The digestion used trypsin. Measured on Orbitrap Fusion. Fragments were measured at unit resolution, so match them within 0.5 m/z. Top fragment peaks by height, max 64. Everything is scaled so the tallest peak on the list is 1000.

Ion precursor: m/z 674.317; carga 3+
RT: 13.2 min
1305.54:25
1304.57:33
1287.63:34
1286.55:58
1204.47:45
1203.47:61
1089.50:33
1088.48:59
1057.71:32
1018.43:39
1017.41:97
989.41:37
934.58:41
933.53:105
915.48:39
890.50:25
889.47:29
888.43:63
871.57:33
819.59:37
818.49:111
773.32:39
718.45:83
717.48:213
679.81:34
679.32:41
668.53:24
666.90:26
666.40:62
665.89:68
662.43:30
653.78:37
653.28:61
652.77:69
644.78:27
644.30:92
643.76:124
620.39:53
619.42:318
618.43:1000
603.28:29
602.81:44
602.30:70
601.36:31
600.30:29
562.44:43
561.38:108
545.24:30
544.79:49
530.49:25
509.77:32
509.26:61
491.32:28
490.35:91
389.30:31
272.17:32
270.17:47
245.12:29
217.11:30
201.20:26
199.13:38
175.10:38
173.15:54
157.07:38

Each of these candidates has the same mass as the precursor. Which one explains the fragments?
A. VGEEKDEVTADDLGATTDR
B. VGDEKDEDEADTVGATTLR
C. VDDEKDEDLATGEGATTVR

Choice B (VGDEKDEDEADTVGATTLR).

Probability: 99%
Peak annotations: 175.10 y1 | 272.17 b3 | 389.30 y3 | 490.35 y4 | 491.32 y4 13C | 509.26 b9²⁺ | 544.79 b10²⁺ | 561.38 y5 | 562.44 y5 13C | 601.36 y6-NH3 | 602.30 b11²⁺ | 618.43 y6 | 619.42 y6 13C | 643.76 b12-H2O²⁺ | 644.30 b6 | 652.77 b12²⁺ | 717.48 y7 | 718.45 y7 13C | 773.32 b7 | 818.49 y8 | 819.59 y8 13C | 888.43 b8 | 889.47 b8 13C | 933.53 y9 | 934.58 y9 13C | 1017.41 b9 | 1018.43 b9 13C | 1088.48 b10 | 1089.50 b10 13C | 1203.47 b11 | 1204.47 b11 13C | 1286.55 b12-H2O | 1287.63 b12-H2O 13C | 1304.57 b12 | 1305.54 b12 13C